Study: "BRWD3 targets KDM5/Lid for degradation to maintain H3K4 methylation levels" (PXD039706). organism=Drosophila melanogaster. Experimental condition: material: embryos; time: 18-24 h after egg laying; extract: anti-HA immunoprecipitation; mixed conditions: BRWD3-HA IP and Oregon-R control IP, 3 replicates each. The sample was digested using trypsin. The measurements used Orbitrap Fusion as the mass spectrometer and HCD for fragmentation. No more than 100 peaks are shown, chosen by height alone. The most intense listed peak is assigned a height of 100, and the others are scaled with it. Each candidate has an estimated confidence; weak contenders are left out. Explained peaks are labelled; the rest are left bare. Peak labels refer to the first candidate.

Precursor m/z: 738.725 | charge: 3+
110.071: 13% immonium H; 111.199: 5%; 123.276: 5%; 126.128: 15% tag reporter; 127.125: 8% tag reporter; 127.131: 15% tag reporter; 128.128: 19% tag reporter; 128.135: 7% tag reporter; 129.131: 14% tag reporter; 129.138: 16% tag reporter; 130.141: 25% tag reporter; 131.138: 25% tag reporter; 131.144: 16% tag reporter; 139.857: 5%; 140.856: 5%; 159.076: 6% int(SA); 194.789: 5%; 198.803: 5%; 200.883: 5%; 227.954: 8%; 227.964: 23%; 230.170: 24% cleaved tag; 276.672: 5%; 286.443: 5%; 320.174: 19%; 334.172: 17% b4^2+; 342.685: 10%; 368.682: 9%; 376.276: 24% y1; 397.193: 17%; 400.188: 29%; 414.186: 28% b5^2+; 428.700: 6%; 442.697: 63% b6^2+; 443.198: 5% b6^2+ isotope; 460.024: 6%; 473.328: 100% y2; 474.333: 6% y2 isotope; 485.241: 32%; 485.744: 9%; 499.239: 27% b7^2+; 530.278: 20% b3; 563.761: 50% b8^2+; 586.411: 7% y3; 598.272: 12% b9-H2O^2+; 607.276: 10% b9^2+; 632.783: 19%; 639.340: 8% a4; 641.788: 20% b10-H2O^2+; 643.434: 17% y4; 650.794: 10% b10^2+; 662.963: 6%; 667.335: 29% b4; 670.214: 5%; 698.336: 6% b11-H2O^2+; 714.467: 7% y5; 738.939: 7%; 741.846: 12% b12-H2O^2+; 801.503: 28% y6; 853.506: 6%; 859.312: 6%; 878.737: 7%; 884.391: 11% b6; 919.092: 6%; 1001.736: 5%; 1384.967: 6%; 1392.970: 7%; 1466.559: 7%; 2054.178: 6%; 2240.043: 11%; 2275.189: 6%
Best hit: (+229.16)-GQDHC(+57.02)GIESSISAGLPK(+229.16)
Certainty: very high
Chemical formula: C88[13C]8H158N24[15N]2O31S | Taxon: Drosophila melanogaster | Measured neutral mass: 2213.153 Da | Residues the ladder does not order: G1-D3